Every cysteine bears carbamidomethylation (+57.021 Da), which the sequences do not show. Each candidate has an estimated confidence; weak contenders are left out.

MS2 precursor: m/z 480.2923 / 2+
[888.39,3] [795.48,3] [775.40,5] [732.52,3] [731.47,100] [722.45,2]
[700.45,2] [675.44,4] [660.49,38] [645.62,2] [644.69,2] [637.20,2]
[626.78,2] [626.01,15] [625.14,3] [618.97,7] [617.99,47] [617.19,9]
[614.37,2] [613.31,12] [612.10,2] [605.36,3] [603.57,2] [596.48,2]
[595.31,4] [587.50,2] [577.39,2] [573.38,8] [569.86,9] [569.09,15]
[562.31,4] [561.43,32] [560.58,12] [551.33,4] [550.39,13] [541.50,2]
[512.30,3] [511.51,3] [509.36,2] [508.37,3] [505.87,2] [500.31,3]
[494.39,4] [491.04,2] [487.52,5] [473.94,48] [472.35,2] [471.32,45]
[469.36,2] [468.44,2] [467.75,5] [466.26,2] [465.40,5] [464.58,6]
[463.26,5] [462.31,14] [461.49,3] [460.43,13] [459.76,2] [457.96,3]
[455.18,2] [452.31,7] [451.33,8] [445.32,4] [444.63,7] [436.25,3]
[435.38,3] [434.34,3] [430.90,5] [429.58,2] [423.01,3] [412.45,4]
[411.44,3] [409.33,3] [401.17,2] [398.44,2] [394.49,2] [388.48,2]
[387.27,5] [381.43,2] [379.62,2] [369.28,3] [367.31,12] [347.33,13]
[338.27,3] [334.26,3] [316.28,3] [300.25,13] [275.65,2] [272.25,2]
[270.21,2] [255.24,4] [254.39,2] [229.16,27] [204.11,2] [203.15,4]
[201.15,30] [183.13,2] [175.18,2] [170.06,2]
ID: DLASLLSIK
Confidence in the match: 99%
PTMs: none | Chemical formula: C43H78N10O14 | Calculated mass: 958.5699 Da | Precursor mass error: +0.2 ppm | Intensity explained: 43% | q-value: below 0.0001 | Measured neutral mass: 958.570 Da | Order not fixed by the main ion series: D1-L2, I8-K9
Assignments:
ion	m/z
a2	201.15
b2	229.16
a3	272.25
b3	300.25
y3	347.33
b4-H2O	369.28
b4	387.27
y4	460.43
y4+i	461.49
parent-H2O^2	471.32
b5	500.31
y5	573.38
b6-H2O	595.31
b6	613.31
b6+i	614.37
y6	660.49
b7	700.45
y7	731.47
y7+i	732.52
b8-H2O	795.48

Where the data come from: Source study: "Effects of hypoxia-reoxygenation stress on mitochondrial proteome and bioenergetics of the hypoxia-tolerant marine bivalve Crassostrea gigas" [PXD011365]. Sample from Magallana gigas. Experimental condition: material: gill mitochondria; extract: phosphoprotein-enriched mitochondrial proteins. The proteins had been digested by trypsin. MS2 resolution: low (0.5 m/z tolerance).